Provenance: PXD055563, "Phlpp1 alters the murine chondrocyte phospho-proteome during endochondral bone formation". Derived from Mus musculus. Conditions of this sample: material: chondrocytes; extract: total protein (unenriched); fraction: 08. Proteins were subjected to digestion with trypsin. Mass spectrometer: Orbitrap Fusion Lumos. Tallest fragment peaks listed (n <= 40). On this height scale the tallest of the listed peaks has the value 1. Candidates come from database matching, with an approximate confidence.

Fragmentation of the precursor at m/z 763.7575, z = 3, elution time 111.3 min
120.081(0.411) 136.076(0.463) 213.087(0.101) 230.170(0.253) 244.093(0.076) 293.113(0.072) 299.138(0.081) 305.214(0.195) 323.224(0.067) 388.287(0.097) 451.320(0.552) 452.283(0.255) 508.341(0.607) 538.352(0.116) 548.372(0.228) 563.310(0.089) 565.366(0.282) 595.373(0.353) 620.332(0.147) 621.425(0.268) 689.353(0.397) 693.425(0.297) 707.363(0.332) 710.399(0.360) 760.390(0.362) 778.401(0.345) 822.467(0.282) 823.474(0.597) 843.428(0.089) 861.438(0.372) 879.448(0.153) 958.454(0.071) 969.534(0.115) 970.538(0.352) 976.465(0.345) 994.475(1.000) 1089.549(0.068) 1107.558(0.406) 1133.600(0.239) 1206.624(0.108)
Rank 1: (tmtpro)-GGGSGSATDLVFLIDGSK(tmtpro)
Assignment confidence: very strong, 99%
Competing matches: -
Elemental formula: C88[13C]14H167N21[15N]4O33; Share of listed intensity explained: 56%; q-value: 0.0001; Protein match: Matrilin-1 (Matn1, P51942); Residues: 271-288; Organism: Mus musculus; Precursor neutral mass: 2288.251 Da; Stretches of unproven order: G1-S4, F12-I14
Ions assigned: [(120.081, "Imm-F"), (305.214, "intact tag"), (451.320, "y1"), (538.352, "y2"), (563.310, "b4"), (595.373, "y3"), (620.332, "b5"), (689.353, "b6-H2O"), (707.363, "b6"), (710.399, "y4"), (760.390, "b7-H2O"), (778.401, "b7"), (861.438, "b8-H2O"), (879.448, "b8"), (976.465, "b9-H2O"), (994.475, "b9"), (1089.549, "b10-H2O"), (1107.558, "b10"), (1206.624, "b11")]
Looks chimeric with: (tmtpro)-FLQEFYYENELGK(tmtpro), charge 3, m/z 763.41; its peaks: y2 508.341, b2 565.366, y3 621.425, b3 693.425, b4 822.467, b5 969.534